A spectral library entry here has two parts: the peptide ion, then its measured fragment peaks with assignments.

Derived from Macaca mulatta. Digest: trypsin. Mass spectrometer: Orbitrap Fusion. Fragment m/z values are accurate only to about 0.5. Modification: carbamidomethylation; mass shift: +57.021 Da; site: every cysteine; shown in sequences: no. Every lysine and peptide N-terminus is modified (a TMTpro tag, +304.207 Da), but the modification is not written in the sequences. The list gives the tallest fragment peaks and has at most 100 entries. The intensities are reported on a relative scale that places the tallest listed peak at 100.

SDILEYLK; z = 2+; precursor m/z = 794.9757
305.21	5	?
392.18	7	b1
450.32	4	?
451.30	60	y1
451.65	4	?
452.32	8	?
506.21	4	?
507.24	84	b2
508.26	10	b2 M+1
564.45	45	y2
565.33	7	y2 M+1
620.40	40	b3
621.32	6	b3 M+1
642.89	12	?
726.47	4	?
726.94	4	?
727.42	72	y3
728.47	10	y3 M+1
733.40	48	b4
734.54	8	b4 M+1
752.63	4	?
754.39	4	?
764.20	4	?
765.51	4	?
766.52	7	?
766.91	4	?
770.39	6	?
771.90	4	?
775.65	6	?
776.28	8	?
777.29	8	?
778.44	4	?
781.38	4	?
784.31	9	?
785.96	36	prec-H2O(2+)
786.76	6	?
815.00	4	?
827.06	4	?
833.47	5	?
838.50	9	y4-H2O
844.41	6	b5-H2O
851.00	4	?
855.62	9	?
856.49	45	y4
857.50	11	y4 M+1
862.46	92	b5
863.39	20	b5 M+1
864.16	8	?
864.96	6	?
865.80	4	?
867.10	5	?
870.62	5	?
875.45	4	?
879.40	4	?
889.48	6	?
898.47	5	?
900.96	5	?
910.02	5	?
912.08	6	?
921.06	4	?
947.57	4	?
953.97	4	?
954.70	4	?
969.62	45	y5
970.53	14	y5 M+1
971.59	4	?
981.82	4	?
997.54	5	a6
1025.56	67	b6
1026.41	15	b6 M+1
1082.65	82	y6
1083.63	15	y6 M+1
1084.07	4	?
1110.63	5	a7
1138.66	64	b7
1139.50	16	b7 M+1
1140.06	4	?
1179.78	4	?
1197.68	22	y7
1198.67	5	y7 M+1
1284.74	12	?
1356.70	10	?
1357.74	8	?
1359.74	18	?
1360.73	4	?
1410.77	10	?
1416.73	4	?
1426.83	31	?
1427.81	50	?
1428.46	5	?
1428.84	100	?
1429.29	5	?
1429.84	46	?
1430.84	16	?
1431.84	31	?
1432.81	32	?
1433.84	55	?
1434.85	41	?
1435.45	4	?
1435.88	9	?
Probability: 0.99